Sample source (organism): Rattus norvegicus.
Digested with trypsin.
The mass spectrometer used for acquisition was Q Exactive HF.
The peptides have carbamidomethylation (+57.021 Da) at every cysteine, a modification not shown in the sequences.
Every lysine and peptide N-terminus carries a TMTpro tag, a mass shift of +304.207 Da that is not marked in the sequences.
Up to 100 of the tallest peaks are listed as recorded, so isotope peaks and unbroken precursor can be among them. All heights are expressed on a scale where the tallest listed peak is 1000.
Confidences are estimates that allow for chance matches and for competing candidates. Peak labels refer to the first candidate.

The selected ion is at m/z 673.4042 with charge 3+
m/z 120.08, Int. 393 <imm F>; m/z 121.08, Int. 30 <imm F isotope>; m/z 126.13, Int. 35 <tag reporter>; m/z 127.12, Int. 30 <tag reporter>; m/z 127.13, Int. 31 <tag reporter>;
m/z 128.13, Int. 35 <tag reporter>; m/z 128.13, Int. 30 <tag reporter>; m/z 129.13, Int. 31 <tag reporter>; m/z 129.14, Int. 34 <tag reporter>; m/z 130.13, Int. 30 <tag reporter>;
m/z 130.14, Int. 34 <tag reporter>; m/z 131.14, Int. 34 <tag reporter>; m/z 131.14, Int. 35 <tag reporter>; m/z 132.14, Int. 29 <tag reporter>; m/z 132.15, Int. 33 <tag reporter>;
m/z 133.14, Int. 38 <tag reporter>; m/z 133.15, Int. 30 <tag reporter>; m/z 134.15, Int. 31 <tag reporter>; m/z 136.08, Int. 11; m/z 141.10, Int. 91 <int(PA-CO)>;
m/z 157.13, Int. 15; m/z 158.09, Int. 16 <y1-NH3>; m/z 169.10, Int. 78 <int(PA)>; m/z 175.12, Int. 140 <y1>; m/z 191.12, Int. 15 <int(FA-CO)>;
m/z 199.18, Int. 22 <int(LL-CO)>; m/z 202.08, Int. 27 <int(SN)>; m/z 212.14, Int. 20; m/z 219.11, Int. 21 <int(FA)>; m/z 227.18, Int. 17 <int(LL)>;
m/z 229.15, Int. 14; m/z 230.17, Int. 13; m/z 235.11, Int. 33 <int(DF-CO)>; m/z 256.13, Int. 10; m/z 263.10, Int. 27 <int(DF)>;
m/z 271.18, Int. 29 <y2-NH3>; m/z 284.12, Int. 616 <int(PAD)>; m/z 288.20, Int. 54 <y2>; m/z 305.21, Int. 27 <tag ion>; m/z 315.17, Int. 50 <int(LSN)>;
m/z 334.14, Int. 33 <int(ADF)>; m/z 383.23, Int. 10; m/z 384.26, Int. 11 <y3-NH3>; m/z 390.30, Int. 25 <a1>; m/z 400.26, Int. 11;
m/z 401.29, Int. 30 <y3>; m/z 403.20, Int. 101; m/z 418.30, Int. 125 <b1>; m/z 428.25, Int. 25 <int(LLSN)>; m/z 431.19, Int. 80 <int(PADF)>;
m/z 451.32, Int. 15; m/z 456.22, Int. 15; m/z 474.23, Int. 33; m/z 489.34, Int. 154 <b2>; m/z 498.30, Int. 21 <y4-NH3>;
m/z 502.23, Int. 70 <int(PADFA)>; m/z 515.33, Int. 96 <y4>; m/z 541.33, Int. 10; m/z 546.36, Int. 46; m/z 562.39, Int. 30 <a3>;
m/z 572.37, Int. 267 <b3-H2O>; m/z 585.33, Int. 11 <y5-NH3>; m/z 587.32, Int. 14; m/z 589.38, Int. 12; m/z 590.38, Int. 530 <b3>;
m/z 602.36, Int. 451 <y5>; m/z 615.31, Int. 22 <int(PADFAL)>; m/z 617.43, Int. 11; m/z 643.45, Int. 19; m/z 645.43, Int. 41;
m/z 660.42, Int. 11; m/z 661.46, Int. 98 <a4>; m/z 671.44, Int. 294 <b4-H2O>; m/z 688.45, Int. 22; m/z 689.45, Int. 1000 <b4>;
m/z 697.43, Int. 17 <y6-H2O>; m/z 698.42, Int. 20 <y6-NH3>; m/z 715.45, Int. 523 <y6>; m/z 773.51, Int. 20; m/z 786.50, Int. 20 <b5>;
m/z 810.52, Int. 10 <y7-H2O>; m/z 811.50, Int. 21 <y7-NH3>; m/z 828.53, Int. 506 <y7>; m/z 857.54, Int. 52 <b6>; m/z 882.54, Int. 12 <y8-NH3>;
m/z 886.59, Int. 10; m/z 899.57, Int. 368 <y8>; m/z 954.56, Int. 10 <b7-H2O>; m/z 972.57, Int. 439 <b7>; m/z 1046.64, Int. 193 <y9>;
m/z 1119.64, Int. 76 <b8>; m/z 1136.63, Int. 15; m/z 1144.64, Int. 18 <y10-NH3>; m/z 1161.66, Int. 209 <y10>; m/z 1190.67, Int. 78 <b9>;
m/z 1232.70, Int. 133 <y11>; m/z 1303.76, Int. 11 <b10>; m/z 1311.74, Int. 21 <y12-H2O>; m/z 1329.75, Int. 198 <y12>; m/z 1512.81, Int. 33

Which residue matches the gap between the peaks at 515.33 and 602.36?
The residue matching the gap of 87.03 is serine (S), residue mass 87.03.

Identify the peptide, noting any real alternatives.
LATVPADFALLSNLLR
Match probability: 0.99
Other possibilities: none in contention